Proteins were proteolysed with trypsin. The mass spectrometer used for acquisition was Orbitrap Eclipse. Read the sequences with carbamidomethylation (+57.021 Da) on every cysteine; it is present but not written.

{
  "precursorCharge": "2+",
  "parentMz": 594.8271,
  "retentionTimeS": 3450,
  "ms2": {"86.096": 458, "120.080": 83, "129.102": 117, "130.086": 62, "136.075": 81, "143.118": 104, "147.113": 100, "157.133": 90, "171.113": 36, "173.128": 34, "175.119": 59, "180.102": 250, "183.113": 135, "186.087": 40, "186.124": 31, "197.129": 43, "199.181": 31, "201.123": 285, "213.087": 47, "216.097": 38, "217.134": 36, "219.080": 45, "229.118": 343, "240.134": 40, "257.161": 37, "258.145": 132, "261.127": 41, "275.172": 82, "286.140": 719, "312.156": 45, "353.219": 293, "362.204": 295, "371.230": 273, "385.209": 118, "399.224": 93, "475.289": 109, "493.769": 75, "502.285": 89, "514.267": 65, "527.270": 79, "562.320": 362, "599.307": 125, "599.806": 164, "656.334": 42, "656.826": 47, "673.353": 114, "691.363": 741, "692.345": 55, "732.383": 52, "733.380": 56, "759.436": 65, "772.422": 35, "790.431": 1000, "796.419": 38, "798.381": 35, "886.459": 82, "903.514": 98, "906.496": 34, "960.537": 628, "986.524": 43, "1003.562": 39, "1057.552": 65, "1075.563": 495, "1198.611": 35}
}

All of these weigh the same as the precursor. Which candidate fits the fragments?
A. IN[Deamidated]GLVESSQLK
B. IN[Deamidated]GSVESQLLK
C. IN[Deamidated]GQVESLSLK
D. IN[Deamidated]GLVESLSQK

The answer is D. Matched b and y ions per candidate: 11 for A, 6 for B, 6 for C and 13 for D.

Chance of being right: 99%
Annotated peaks: 147.113 (y1) | 275.172 (y2) | 362.204 (y3) | 475.289 (y4) | 562.320 (y5) | 691.363 (y6) | 790.431 (y7) | 903.514 (y8) | 960.537 (y9) | 1075.563 (y10) | 229.118 (b2) | 286.140 (b3) | 399.224 (b4) | 129.102 (y1-H2O) | 130.086 (y1-NH3) | 257.161 (y2-H2O) | 673.353 (y6-H2O) | 772.422 (y7-H2O) | 1057.552 (y10-H2O) | 201.123 (a2) | 258.145 (a3) | 371.230 (a4) | 143.118 (int(GL-CO)) | 171.113 (int(GL)) | 216.097 (int(SQ)) | 385.209 (int(N[Deamidated]GLV)) | 86.096 (imm(L/I))